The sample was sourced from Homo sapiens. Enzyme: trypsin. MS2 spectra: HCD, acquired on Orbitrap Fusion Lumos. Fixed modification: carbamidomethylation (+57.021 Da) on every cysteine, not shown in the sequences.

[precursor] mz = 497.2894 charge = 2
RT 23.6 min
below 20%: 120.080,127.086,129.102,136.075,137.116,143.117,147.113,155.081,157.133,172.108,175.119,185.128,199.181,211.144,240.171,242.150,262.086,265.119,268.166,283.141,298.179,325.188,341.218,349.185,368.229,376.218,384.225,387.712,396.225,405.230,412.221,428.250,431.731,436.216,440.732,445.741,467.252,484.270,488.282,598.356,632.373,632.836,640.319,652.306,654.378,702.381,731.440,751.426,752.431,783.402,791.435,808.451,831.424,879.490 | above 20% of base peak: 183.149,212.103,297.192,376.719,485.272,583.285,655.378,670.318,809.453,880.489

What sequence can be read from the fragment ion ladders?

Neutral mass 992.564 Da (precursor m/z 497.2894, 2+).

Here is the y series, read from the C-terminus and starting from water plus a proton (19.018):
y 341.218: +322.200 = residues left unassigned
y 428.250: +87.032 = S
y 485.272: +57.022 = G
y 598.356: +113.084 = L/I
y 655.378: +57.022 = G
y 752.431: +97.053 = P
y 880.489: +128.058 = possibly Q, or A + G (order not shown)
Intact peptide (MH+) less the final y ion: 113.08 = L/I

b fragments, read from the N-terminus, starting with one proton (1.007):
b2 185.128: +184.121 = possibly A + L/I (order not shown)
b3 242.150: +57.022 = G
b5 396.225: +154.075 = possibly G + P (order not shown)
b 809.453: +413.228 = residues left unassigned
What is left from the last b ion to MH+ less water: 166.11 = R(+10.01)

b 185.128 plus y 880.489 differs from the neutral mass plus two protons by 71.04 = A
b 809.453 plus y 341.218 differs from the neutral mass plus two protons by 156.09 = possibly R, or G + V (order not shown)

Partial sequence: LAGPGLGS[gap 156.09]R[+10.0083]. Leu and Ile weigh the same, so both are written L.

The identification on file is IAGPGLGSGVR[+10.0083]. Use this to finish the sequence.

156.09 Da is GV, whose residues add up to 156.090.
Peptide mass: 992.564 Da (calculated).

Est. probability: 99%
Marked peaks: [(341.218, "y3"), (428.250, "y4"), (485.272, "y5"), (598.356, "y6"), (655.378, "y7"), (752.431, "y8"), (376.719, "y8 2+"), (405.230, "y9 2+"), (880.489, "y10"), (185.128, "b2"), (242.150, "b3"), (396.225, "b5"), (809.453, "b10"), (157.133, "a2"), (368.229, "a5"), (488.282, "parent-H2O 2+"), (127.086, "internal-GP-CO"), (155.081, "internal-GP"), (212.103, "internal-GPG"), (268.166, "internal-PGL"), (283.141, "internal-AGPG"), (325.188, "internal-GPGL"), (412.221, "internal-PGLGS")]